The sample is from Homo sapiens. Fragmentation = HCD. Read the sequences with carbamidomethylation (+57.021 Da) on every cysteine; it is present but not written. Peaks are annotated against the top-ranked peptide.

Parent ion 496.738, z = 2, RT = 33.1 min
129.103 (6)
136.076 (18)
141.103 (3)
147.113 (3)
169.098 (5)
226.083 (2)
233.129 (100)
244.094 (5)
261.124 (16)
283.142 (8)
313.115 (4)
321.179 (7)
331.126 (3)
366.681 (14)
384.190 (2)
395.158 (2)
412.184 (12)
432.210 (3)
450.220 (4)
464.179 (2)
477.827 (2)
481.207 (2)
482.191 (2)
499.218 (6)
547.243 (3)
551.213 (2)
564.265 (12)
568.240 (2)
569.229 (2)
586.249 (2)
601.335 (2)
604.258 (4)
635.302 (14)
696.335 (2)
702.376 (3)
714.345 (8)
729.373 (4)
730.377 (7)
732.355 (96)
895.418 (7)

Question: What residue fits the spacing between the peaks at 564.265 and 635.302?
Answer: That is a gap of 71.037, so it matches alanine (A) (residue mass 71.037).

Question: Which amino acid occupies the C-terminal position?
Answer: Lysine (K)

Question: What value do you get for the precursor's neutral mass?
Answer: Take the m/z, subtract 1.00728, multiply what remains by 2, and you get 991.461 Da.

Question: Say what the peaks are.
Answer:
y1-H2O 129.103
imm Y 136.076
internal-PA-CO 141.103
y1 147.113
internal-PA 169.098
internal-NE-H2O 226.083
a2 233.129
internal-NE 244.094
b2 261.124
internal-PAN 283.142
internal-NES-H2O 313.115
y3 321.179
internal-NES 331.126
y7^2 366.681
internal-PANE 412.184
y4-H2O 432.210
y4 450.220
internal-PANES 499.218
y5-NH3 547.243
y5 564.265
internal-PANESS 586.249
y6 635.302
y7-H2O 714.345
y7 732.355
y8 895.418

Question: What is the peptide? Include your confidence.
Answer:
  PYPANESSK [99%]

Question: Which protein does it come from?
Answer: mRNA cap guanine-N(7) methyltransferase (RNMT, O43148), residues 420 to 428.

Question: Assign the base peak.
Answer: The identity of the m/z 233.129 peak is a2: the first 2 residues (PY), charge 1+, minus CO.

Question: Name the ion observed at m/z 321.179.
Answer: The peak at m/z 321.179 is assigned to y3, which represents the last 3 residues (SSK), charge 1+.